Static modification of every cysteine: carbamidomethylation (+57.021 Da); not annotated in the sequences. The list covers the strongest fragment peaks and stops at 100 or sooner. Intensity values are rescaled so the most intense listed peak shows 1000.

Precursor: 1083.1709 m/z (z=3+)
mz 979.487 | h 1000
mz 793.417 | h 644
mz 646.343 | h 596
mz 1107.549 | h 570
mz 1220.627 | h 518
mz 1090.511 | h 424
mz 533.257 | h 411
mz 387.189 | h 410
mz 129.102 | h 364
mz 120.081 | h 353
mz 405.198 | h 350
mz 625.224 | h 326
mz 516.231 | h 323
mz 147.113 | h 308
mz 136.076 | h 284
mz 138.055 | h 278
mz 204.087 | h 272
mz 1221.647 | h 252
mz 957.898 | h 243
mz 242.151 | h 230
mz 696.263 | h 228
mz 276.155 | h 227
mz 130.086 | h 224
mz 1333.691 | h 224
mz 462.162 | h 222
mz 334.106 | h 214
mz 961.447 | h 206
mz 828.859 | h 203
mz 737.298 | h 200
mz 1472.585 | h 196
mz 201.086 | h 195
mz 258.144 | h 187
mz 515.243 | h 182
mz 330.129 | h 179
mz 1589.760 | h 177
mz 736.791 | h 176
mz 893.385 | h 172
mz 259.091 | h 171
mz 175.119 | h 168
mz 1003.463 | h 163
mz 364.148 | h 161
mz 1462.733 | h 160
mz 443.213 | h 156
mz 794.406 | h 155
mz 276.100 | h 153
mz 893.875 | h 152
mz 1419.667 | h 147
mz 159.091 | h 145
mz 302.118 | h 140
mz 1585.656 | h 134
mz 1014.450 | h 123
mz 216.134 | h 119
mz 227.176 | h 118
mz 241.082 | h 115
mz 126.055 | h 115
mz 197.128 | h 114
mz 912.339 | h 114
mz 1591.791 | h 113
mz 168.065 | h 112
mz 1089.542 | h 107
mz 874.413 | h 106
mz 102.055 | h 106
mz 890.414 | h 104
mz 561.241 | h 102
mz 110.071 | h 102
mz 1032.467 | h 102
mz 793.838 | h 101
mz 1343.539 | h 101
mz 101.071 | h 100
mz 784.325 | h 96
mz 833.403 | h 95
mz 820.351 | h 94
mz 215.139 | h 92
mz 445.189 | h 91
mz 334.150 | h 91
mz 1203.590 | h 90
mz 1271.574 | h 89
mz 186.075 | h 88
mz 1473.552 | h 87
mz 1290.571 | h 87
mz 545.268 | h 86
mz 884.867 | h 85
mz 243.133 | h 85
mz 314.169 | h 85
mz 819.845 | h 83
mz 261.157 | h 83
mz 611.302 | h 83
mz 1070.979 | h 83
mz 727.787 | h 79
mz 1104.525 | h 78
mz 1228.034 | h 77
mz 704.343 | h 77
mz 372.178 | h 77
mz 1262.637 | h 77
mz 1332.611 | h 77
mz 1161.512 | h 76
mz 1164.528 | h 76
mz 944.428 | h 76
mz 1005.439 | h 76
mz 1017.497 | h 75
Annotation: y7 979.487 | y6 793.417 | y5 646.343 | y8 1107.549 | y9 1220.627 | y8-NH3 1090.511 | y4 533.257 | y3-H2O 387.189 | y1-H2O 129.102 | imm F 120.081 | y3 405.198 | b5 625.224 | y4-NH3 516.231 | y1 147.113 | imm Y 136.076 | b17++ 957.898 | internal LQ 242.151 | b6 696.263 | y2 276.155 | y1-NH3 130.086 | y10 1333.691 | b4 462.162 | b3 334.106 | b15++ 828.859 | b13++ M+1 737.298 | b13 1472.585 | internal AE 201.086 | y2-H2O 258.144 | y4-H2O 515.243 | internal AEE 330.129 | b13++ 736.791 | b16++ 893.385 | internal EE 259.091 | y11 1462.733 | internal ELAE 443.213 | internal M[Oxidation]Q 276.100 | imm W 159.091 | b14 1585.656 | b18++ 1014.450 | internal SK 216.134 | internal LL 227.176 | internal EE-H2O 241.082 | b8 912.339 | y12 1591.791 | y8-H2O 1089.542 | imm E 102.055 | b12 1343.539 | imm Q 101.071 | b14-H2O++ 784.325 | b15-NH3++ 820.351 | internal EL-CO 215.139 | y9-NH3 1203.590 | y8-H2O++ 545.268 | b16-NH3++ 884.867 | internal EL 243.133 | internal ELA 314.169 | b15-H2O++ 819.845 | internal FL 261.157 | b19++ 1070.979 | b13-H2O++ 727.787 | b21++ 1228.034 | internal EEL 372.178 | b18-H2O++ 1005.439
Proposed peptides:
1. DAM[Oxidation]QYASESKDTELAEELLQWFLQEEK (confidence 99%)
Share of listed intensity explained: 75% | Bond coverage: 20 of 26 | Order not fixed by the main ion series: D1-M3, S7-E8, S9-T12

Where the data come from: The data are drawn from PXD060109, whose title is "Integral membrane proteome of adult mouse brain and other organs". Origin (species): Mus musculus. Recorded for this sample: genotype: wild type; material: forebrain; extract: integral membrane fraction (carbonate-extracted); time: adult. Digest: trypsin.